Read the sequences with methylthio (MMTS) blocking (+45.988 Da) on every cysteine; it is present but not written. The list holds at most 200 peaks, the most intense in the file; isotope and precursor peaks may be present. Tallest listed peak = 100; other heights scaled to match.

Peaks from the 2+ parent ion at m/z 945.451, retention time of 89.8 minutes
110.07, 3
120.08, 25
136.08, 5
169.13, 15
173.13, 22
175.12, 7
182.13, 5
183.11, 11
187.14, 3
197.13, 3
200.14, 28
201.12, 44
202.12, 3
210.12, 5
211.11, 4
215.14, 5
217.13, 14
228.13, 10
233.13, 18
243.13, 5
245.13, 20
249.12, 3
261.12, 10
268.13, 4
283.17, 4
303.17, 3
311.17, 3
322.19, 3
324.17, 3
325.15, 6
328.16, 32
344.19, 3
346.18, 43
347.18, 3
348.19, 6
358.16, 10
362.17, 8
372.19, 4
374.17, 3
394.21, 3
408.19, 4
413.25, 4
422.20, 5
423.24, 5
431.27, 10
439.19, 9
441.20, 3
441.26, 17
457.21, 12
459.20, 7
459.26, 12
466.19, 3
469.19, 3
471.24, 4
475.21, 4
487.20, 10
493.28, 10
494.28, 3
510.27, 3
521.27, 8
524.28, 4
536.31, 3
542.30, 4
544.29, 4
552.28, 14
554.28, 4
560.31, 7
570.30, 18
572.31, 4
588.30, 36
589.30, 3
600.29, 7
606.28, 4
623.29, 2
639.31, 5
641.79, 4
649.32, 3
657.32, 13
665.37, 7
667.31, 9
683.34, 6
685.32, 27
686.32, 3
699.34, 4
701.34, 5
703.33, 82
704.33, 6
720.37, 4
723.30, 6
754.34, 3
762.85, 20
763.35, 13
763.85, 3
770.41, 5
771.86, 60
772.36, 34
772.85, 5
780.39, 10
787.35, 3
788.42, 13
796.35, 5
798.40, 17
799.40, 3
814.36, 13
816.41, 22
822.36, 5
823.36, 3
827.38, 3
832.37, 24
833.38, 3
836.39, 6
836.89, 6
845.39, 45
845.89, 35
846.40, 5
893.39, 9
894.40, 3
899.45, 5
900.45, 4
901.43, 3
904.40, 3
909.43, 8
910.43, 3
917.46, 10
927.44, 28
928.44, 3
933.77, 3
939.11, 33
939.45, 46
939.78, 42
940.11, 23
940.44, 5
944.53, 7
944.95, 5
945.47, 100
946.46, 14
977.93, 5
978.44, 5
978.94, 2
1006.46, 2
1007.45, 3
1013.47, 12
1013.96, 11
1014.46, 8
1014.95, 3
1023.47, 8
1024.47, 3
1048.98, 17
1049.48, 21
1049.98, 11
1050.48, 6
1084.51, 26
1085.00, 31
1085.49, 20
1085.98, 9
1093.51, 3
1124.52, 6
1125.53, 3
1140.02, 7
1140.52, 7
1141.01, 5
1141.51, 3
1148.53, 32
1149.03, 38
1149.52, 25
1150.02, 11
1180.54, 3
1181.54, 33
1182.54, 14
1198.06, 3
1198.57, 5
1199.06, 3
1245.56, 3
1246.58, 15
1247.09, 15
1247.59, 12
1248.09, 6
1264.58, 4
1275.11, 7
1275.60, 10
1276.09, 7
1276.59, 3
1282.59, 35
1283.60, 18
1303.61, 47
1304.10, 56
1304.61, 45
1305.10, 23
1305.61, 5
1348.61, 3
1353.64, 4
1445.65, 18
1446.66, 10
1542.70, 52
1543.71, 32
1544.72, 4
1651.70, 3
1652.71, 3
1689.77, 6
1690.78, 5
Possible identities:
  TVFPYTGTNEDELTFR [high, 99%]
PTMs: none
Theoretical neutral mass: 1888.8843 Da
Bond coverage: 14 of 15
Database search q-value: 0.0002
Protein: CD2-associated protein (Cd2ap, F1LRS8)
Residues: 276-291
Neutral mass: 1888.887 Da
Fragment assignments:
  120.08 immonium F
  136.08 immonium Y
  173.13 a2
  175.12 y1
  183.11 b2-H2O
  201.12 b2
  202.12 b2 iso1
  322.19 y2
  348.19 b3
  358.16 int DEL
  362.17 int PYT
  374.17 int TGTN
  408.19 int FPY
  423.24 y3
  536.31 y4
  641.79 y11^2
  665.37 y5
  762.85 y13-H2O^2
  763.35 y13-H2O^2 iso1
  763.85 y13-H2O^2 iso2
  771.86 y13^2
  772.36 y13^2 iso1
  772.85 y13^2 iso2
  780.39 y6
  836.39 y14-H2O^2
  836.89 y14-H2O^2 iso1
  845.39 y14^2
  845.89 y14^2 iso1
  846.40 y14^2 iso2
  909.43 y7
  1006.46 y8-NH3
  1007.45 y8-NH3 iso1
  1023.47 y8
  1024.47 y8 iso1
  1124.52 y9
  1125.53 y9 iso1
  1181.54 y10
  1182.54 y10 iso1
  1264.58 y11-H2O
  1282.59 y11
  1283.60 y11 iso1
  1445.65 y12
  1446.66 y12 iso1
  1542.70 y13
  1543.71 y13 iso1
  1544.72 y13 iso2
  1689.77 y14
  1690.78 y14 iso1

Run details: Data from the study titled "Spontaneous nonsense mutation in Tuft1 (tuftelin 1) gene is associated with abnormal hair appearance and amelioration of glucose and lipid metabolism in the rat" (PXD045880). The sample comes from Rattus norvegicus. Experimental condition: strain: BXH6 recombinant inbred; material: liver; genotype: wild type. The sample was digested using trypsin. Instrument used: Orbitrap Exploris 480. Fragmentation used: HCD.